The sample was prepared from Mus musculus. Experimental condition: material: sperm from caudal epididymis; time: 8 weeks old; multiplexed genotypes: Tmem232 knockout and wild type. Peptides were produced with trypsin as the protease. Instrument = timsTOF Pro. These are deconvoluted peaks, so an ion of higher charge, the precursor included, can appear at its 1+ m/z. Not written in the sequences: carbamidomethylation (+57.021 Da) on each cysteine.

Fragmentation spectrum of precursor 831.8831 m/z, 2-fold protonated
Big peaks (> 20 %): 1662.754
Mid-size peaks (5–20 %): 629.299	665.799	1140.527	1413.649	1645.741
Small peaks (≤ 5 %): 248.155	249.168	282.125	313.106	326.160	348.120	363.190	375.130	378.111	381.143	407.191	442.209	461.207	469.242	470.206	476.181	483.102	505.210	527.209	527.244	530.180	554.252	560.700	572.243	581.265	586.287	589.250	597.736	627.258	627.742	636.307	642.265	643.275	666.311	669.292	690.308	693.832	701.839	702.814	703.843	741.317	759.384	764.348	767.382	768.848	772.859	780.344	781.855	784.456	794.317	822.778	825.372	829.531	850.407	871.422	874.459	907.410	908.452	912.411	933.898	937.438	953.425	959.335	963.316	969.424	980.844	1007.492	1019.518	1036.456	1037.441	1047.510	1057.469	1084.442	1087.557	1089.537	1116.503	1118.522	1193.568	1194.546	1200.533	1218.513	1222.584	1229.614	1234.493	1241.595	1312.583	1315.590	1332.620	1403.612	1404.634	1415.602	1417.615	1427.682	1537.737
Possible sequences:
- FNAHGDANTIVCN[Deamidated]TK (very weak)
Fragment matches:
ion	m/z
y3	363.190
b4	470.206
y4-H2O	505.210
b5	527.244
b6	642.265
y12++	665.799
y10-H2O	1118.522
b11	1140.527
y11	1193.568
y12-H2O	1312.583
b13	1415.602
prec	1662.754